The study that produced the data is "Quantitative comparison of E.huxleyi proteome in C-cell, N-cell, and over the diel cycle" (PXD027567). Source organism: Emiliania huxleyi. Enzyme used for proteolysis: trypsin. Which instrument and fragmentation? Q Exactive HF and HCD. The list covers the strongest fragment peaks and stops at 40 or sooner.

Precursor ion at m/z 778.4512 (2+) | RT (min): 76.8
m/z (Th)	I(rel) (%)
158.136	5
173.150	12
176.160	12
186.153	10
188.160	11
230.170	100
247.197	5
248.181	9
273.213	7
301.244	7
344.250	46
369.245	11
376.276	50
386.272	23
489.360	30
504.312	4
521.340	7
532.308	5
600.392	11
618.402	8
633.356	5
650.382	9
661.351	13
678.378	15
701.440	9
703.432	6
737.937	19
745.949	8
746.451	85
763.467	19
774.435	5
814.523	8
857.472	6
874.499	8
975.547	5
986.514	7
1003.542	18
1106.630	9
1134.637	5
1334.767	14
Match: [TMT6plex]-RYEIM[Oxidation]EIK[TMT6plex], probability 99%
Modified residues: a TMT 6/10/11-plex tag on the N-terminus, oxidation on M5 and a TMT 6/10/11-plex tag on K8; Formula: C64[13C]8H120N14[15N]2O19S; Monoisotopic mass: 1554.8845 Da; Error: +2.1 ppm; Share of listed intensity explained: 64%; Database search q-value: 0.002; Measured neutral mass: 1554.888 Da; Order not fixed by the main ion series: Y2-E3, I4-M5
Labelled peaks:
376.276 → y1
489.360 → y2
618.402 → y3
386.272 → b1
678.378 → b3
600.392 → y3-H2O
701.440 → y4-CH4SO
814.523 → y5-CH4SO
1106.630 → y7-CH4SO
532.308 → b2-NH3
661.351 → b3-NH3
774.435 → b4-NH3
874.499 → b5-CH4SO
1003.542 → b6-CH4SO
521.340 → a2
650.382 → a3
746.451 → p-CH4SO²⁺
230.170 → cleaved tag